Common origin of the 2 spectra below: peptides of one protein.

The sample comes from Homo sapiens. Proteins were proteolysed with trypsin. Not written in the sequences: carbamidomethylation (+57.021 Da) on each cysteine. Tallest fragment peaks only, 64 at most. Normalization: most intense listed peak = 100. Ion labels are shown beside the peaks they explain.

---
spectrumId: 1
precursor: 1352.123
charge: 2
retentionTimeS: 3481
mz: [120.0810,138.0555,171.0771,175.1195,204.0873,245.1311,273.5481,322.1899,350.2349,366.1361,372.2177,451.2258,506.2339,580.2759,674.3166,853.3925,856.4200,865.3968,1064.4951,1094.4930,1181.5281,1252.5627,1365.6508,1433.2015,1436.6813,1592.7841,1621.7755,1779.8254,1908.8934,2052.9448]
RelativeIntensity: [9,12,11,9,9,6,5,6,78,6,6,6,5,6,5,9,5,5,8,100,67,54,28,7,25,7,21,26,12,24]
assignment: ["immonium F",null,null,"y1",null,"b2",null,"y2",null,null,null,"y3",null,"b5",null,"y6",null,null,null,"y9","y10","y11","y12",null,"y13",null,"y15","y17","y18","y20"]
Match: IMFTSAGSEGTGQALASPGSCLEEFR
Posterior probability: 99%

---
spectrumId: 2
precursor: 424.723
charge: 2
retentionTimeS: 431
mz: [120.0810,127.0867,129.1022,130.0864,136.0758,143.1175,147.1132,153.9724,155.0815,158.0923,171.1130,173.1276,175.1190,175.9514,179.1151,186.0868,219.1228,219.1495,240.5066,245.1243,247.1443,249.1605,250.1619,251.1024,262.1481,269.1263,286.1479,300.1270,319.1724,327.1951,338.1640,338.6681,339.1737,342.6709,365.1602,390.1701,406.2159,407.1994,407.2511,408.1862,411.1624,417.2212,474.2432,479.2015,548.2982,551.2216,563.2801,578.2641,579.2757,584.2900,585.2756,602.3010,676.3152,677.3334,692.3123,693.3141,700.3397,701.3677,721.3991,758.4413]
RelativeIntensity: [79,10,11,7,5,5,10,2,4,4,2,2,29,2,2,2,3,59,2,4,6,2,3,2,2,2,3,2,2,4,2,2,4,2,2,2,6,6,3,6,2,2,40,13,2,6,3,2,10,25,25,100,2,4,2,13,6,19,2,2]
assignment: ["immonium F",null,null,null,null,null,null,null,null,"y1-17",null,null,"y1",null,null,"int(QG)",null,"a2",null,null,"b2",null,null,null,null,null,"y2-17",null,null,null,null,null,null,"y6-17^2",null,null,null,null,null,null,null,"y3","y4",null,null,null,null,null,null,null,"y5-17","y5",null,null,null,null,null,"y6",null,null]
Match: FVQGNQR
Posterior probability: 99%

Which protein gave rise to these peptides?
Collagen alpha-3(IV) chain (COL4A3, Q01955).